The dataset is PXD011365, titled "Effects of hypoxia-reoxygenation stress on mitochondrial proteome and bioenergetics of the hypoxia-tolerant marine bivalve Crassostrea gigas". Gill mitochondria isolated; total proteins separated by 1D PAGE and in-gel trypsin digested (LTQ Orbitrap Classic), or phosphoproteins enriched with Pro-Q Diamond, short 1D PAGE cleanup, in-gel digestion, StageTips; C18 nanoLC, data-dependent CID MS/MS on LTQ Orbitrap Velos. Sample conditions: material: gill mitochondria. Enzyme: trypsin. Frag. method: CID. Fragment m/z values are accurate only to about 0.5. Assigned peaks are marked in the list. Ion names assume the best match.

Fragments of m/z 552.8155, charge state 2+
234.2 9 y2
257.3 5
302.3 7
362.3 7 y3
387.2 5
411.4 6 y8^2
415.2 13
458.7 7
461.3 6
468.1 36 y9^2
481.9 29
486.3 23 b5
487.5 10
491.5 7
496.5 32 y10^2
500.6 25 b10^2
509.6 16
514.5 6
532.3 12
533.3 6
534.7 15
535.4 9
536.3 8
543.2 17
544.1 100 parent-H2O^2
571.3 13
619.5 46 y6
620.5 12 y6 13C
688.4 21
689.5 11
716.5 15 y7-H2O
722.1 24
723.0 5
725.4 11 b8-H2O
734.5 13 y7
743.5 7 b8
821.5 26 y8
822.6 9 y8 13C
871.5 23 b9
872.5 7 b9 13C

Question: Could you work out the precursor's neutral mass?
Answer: Take the m/z, subtract 1.00728, multiply what remains by 2, and you get 1103.616 Da.

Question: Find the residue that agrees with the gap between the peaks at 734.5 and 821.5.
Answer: The peaks are 87.0 apart, matching serine (S) with residue mass 87.0.

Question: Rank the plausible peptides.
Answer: LGLSDGSIKKS
Assignment confidence: very high, 99%
Other contenders: none close